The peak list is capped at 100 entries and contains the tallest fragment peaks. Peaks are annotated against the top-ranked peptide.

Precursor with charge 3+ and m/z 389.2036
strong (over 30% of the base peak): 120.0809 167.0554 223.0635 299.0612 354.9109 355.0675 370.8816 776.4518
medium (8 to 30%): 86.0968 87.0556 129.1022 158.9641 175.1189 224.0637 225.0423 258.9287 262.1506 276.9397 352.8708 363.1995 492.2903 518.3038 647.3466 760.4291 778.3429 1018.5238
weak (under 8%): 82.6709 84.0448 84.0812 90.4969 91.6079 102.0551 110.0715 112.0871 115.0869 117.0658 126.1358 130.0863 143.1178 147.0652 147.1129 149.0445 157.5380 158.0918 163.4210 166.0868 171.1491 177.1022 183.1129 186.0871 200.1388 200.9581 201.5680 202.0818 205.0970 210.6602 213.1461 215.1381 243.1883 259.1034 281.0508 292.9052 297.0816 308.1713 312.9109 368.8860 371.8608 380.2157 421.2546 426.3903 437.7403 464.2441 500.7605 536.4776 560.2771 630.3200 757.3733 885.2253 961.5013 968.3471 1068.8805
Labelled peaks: y1+ (175.12), y4+ (518.30), y5+ (647.35), y6+ (760.43), y7++ (437.74), y8+ (961.50), y9+ (1018.52), b2+ (205.10), y1-NH3+ (158.09), y5-NH3+ (630.32), y9-H2O++ (500.76), a2+ (177.10), int. GSN (259.10), E-H2O immonium (84.04), K-NH3 immonium (84.08), L/I immonium (86.10), N immonium (87.06), E immonium (102.06), R-NH3 immonium (112.09), F immonium (120.08)
Peptide matches:
1) FGSNIENTKR 0.99
Molecular formula: C49H80N16O17 | Explained intensity: 28% | Bond coverage: 7 of 9 | Source protein: Uncharacterized protein (NVIE_010770, A0A060HF91) | Position in protein: 138-147 | Taxon: Nitrososphaera viennensis | Observed mass: 1164.589 Da | Order taken from the database: N7-K9

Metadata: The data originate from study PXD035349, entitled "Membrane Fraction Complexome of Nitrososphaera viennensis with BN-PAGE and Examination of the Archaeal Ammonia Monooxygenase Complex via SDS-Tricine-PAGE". Organism of origin: Nitrososphaera viennensis EN76. Protease used: trypsin. Mass spectrometer used: Q Exactive HF. Fragment m/z values are singly charged equivalents where a charge could be assigned, and as recorded otherwise.